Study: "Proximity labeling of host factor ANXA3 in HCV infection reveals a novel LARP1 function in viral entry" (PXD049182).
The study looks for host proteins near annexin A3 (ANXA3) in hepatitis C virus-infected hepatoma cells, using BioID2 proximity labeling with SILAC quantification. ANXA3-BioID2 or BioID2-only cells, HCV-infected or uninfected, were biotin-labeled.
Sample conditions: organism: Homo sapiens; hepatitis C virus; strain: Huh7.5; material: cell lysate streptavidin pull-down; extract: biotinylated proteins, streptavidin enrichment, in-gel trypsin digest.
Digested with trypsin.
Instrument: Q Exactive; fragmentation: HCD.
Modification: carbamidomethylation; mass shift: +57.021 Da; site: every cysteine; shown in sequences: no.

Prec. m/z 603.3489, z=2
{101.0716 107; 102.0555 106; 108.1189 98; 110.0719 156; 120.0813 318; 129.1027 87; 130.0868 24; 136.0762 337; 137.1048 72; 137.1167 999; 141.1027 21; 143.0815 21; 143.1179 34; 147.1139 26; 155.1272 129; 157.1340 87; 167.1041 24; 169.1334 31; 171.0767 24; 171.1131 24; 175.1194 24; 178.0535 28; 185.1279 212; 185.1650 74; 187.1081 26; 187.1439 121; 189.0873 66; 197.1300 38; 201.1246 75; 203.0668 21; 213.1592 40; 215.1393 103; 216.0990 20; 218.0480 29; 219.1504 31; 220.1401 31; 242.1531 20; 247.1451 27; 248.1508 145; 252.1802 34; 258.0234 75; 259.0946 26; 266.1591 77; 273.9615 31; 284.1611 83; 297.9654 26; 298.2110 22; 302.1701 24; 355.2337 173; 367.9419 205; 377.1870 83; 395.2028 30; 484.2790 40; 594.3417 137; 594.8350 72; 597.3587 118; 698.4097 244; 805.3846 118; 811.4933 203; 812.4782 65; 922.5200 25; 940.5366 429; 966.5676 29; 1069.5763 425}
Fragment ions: y1 = 185.1279, y2 = 298.2110, y3 = 355.2337, y4 = 484.2790, y5 = 597.3587, y6 = 698.4097, y7 = 811.4933, y8 = 940.5366, y9 = 1069.5763, b2 = 266.1591, b3 = 395.2028, y8-H2O = 922.5200, b2-H2O = 248.1508, prec-H2O^2 = 594.3417, prec-NH3^2 = 594.8350, immonium E = 102.0555
Peptide candidates:
1) K(+8.01)EELTLEGIR(+10.01), probability 0.99
PTMs: a heavy SILAC label on K1 and a heavy SILAC label on R10; Elemental formula: C39[13C]12H90N8[15N]6O18; Mass error: +4.2 ppm; Explained intensity: 37%; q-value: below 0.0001; Order not fixed by the main ion series: none